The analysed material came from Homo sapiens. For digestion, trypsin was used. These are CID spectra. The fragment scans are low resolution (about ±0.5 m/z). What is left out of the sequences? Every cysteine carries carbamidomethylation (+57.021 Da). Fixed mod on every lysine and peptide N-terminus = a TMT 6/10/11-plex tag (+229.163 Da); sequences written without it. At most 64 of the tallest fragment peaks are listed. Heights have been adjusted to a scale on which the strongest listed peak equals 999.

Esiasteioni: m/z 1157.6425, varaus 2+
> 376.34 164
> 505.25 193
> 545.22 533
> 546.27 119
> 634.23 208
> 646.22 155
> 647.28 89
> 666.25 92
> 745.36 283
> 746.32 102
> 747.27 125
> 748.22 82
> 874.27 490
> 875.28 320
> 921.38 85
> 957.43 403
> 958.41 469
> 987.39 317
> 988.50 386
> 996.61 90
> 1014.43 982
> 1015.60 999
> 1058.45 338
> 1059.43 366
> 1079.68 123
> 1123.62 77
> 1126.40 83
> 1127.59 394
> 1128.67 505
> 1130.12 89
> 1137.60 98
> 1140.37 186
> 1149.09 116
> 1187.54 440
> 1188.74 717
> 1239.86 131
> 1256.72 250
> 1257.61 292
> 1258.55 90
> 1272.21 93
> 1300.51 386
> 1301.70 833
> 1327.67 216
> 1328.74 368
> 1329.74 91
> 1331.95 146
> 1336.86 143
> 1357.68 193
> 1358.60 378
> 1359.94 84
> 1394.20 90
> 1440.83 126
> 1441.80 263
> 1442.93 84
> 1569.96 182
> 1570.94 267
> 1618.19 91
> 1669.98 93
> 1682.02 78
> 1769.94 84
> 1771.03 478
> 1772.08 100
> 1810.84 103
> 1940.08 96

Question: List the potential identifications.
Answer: EADTVELAELGPLLEEK 0.99

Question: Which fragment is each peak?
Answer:
ion	m/z
y_1+	376.34
y_2+	505.25
b_3+	545.22
b_3+ isotope	546.27
y_3+	634.23
b_4+	646.22
b_5+	745.36
b_5+ isotope	746.32
y_4+	747.27
b_6+	874.27
b_6+ isotope	875.28
y_6+	957.43
b_7+	987.39
y_7-H2O+	996.61
y_7+	1014.43
b_8+	1058.45
y_8+	1127.59
b_9+	1187.54
y_9+	1256.72
b_10+	1300.51
y_10+	1327.67
b_11+	1357.68
y_11+	1440.83
y_12+	1569.96
y_14+	1769.94